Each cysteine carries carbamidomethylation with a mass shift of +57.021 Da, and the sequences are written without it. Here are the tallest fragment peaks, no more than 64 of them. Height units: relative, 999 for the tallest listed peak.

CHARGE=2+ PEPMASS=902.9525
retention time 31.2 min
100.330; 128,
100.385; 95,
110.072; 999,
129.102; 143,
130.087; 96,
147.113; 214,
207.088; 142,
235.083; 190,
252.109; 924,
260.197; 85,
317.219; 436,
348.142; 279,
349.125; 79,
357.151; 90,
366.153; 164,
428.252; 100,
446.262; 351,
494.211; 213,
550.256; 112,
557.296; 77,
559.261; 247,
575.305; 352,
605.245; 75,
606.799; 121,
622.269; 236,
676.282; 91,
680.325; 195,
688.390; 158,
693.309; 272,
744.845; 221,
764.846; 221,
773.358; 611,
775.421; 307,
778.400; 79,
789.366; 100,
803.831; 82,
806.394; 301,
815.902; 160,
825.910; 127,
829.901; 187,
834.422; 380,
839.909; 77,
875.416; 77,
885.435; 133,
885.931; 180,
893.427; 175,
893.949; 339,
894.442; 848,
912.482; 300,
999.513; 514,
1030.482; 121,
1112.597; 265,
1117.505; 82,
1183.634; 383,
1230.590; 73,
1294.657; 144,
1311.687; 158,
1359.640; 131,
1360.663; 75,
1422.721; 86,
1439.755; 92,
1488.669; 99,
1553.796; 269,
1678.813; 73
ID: HNNQQALSHSIEEGLK, 0.99
Chemical formula: C75H121N25O27
Monoisotopic mass: 1803.8864 Da
Precursor error: +2.3 ppm
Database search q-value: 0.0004
From protein: E3 ubiquitin-protein ligase RING2 (RNF2, Q99496)
Residues: 134-149
Neutral mass: 1803.890 Da
Peak annotations:
110.072  H immonium
129.102  y1-H2O+
130.087  y1-NH3+
147.113  y1+
235.083  b2-NH3+
252.109  b2+
260.197  y2+
317.219  y3+
348.142  b3-H2O+
349.125  b3-NH3+
357.151  internal NNQ
366.153  b3+
428.252  y4-H2O+
446.262  y4+
494.211  b4+
550.256  b10-H2O++
557.296  y5-H2O+
559.261  b10++
575.305  y5+
605.245  b5-NH3+
606.799  b11-H2O++
622.269  b5+
676.282  b6-NH3+
680.325  b12++
688.390  y6+
693.309  b6+
744.845  b13++
764.846  b14-NH3++
773.358  b14++
775.421  y7+
778.400  a7+
789.366  b7-NH3+
806.394  b7+
825.910  y15-NH3++
829.901  b15++
834.422  y15++
875.416  b8-H2O+
893.427  b8+
893.949  p-H2O++
894.442  p-NH3++
912.482  y8+
999.513  y9+
1030.482  b9+
1112.597  y10+
1117.505  b10+
1183.634  y11+
1230.590  b11+
1294.657  y12-NH3+
1311.687  y12+
1359.640  b12+
1422.721  y13-NH3+
1439.755  y13+
1553.796  y14+

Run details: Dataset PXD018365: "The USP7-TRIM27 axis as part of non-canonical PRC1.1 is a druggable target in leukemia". In terms of species, the sample is from Homo sapiens. The sample: strain: K562; genotype: expressing GFP-RING1B; treatment: vehicle (DMSO); extract: GFP-Trap pull-down. Digestion protease: trypsin. The instrument in this experiment was Q Exactive; ions were fragmented by HCD.